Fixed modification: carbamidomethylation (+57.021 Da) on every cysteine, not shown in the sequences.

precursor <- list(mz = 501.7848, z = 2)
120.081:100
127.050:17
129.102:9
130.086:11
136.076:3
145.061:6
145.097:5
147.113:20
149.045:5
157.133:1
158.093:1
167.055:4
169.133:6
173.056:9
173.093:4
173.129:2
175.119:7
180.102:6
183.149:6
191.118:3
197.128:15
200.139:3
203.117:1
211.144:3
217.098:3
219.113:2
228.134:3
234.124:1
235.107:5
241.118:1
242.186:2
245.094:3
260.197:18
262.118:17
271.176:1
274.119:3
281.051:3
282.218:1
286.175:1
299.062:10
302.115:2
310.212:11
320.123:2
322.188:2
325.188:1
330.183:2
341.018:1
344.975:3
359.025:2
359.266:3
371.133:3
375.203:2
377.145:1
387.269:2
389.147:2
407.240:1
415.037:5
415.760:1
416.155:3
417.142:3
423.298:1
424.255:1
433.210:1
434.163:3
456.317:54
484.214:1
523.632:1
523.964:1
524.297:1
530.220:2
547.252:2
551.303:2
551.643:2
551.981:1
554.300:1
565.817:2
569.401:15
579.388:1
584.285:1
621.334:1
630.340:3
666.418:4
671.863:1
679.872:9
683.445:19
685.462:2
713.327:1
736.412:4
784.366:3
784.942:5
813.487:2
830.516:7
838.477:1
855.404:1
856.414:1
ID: GDFNIPVIK [confident, 99%]
Modified residues: none; Elemental formula: C47H75N11O13; Explained intensity: 69%; Backbone bonds with an ion: 7 of 8; Precursor neutral mass: 1001.555 Da; Stretches of unproven order: G1-D2
What each peak is: 120.08 [imm(F)] | 129.10 [y1-H2O] | 130.09 [y1-NH3] | 145.06 [a2] | 147.11 [y1] | 169.13 [int(PV-CO)] | 173.06 [b2] | 183.15 [int(IP-CO)] | 197.13 [int(PV)] | 200.14 [int(NI-CO)] | 211.14 [int(IP)] | 228.13 [int(NI)] | 234.12 [int(FN-CO)] | 242.19 [y2-H2O] | 260.20 [y2] | 262.12 [int(FN)] | 302.12 [b3-H2O] | 310.21 [int(IPV)] | 320.12 [b3] | 325.19 [int(NIP)] | 359.27 [y3] | 375.20 [int(FNI)] | 377.15 [int(DFN)] | 415.76 [y7++] | 416.16 [b4-H2O] | 417.14 [b4-NH3] | 423.30 [int(IPVI)] | 424.26 [int(NIPV)] | 434.16 [b4] | 456.32 [y4] | 530.22 [b5-NH3] | 547.25 [b5] | 569.40 [y5] | 666.42 [y6-NH3] | 683.45 [y6] | 813.49 [y7-NH3] | 830.52 [y7]

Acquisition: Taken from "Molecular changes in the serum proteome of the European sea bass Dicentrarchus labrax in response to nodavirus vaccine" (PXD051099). Source species: Dicentrarchus labrax. Sample conditions: material: blood serum. The protease used was trypsin. The peptides were measured on Orbitrap Exploris 480.